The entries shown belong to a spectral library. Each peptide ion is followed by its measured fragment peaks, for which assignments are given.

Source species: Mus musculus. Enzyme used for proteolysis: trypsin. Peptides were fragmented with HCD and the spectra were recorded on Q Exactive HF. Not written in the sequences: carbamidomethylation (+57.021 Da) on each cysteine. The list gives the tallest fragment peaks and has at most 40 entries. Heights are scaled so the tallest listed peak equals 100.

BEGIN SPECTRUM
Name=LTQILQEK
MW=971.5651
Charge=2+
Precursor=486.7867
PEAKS
129.102:100(y1-H2O) 130.086:73(y1-NH3) 136.075:21
142.122:41 143.117:41 147.112:98(y1)
152.106:24 169.133:16 171.112:17
175.118:73 183.112:19 187.143:59(a2)
197.128:38(b2-H2O) 201.123:23 212.102:17(internal TQ-H2O)
214.154:17(internal QI-CO) 215.139:25(b2) 230.113:34(internal TQ)
240.096:18 242.149:40(internal QI) 253.092:19
258.144:29(y2-H2O) 260.196:25 276.154:33(y2)
325.185:17(b3-H2O) 343.195:22(b3) 358.207:28
366.176:24 370.717:23(y6-H2O²⁺) 386.201:26(y3-H2O)
387.186:38(y3-NH3) 404.213:31(y3) 517.296:65(y4)
600.276:58 607.378:17 630.378:49(y5)
713.358:23 741.410:35(y6-NH3) 758.440:29(y6)
859.481:38(y7)
END SPECTRUM
Confidence in the match: 99%

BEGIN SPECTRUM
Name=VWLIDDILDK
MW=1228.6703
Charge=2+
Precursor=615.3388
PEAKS
120.081:9 127.086:100 129.102:8(y1-H2O)
130.065:9 130.086:6(y1-NH3) 132.080:22
136.075:5 147.112:12(y1) 159.091:26(imm. W)
170.060:6 187.086:42 199.180:13(internal LI-CO)
201.122:6(internal ID-CO) 213.138:5 222.132:5
227.175:11(internal LI) 229.118:9(internal ID) 255.149:6
258.159:54(a2) 262.139:22(y2) 272.174:11(internal WL-CO)
282.181:2 286.154:68(b2) 300.169:7(internal WL)
304.971:2 342.201:7(internal LID) 344.144:27(internal IDD)
375.223:28(y3) 399.236:6(b3) 429.233:6
457.227:33(internal LIDD) 488.306:13(y4) 542.318:7
570.310:16 603.336:11(y5) 685.339:5
718.359:25(y6) 831.442:36(y7) 944.525:54(y8)
1130.608:5(y9)
END SPECTRUM
Confidence in the match: 99%